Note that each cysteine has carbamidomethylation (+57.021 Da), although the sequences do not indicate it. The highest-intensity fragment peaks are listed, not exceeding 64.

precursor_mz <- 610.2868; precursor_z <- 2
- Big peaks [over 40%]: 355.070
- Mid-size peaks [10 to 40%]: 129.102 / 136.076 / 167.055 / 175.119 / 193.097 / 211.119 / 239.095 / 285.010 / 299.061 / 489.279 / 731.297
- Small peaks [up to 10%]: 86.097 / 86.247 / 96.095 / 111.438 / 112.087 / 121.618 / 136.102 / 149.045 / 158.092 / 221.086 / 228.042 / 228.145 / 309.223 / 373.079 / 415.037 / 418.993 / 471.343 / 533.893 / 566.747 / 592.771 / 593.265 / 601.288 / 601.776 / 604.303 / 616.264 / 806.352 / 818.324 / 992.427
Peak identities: y1 = 175.119, y4 = 489.279, y5 = 604.303, y7 = 806.352, y9 = 992.427, b2 = 228.145, b6 = 616.264, b7 = 731.297, b8 = 818.324, y1-NH3 = 158.092, b2-NH3 = 211.119, prec-H2O^2 = 601.288, prec-NH3^2 = 601.776, imm. L/I = 86.097, imm. R-NH3 = 112.087
Candidate: ARGESDDSLNR [secure]
PTMs: none
Molecular formula: C46H78N18O21
Calculated monoisotopic mass: 1218.5589 Da
Precursor error: +0.1 ppm
Intensity explained: 32%
Cleavages seen: 6 of 10
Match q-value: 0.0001
From protein: 40S ribosomal protein S21 (ASPBRDRAFT_123495, A0A1L9UMB1)
Residues the ladder does not order: A1-R2, G3-E4, S5-D6, L9-N10

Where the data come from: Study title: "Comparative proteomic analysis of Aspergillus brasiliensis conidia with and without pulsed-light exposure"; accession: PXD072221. The sample is from Aspergillus brasiliensis CBS 101740. Conditions of this sample: strain: CBS 101740; material: conidia; treatment: pulsed light; dose: 1.24 J/cm2. Peptides were produced with trypsin as the protease. MS/MS acquired on Q Exactive HF.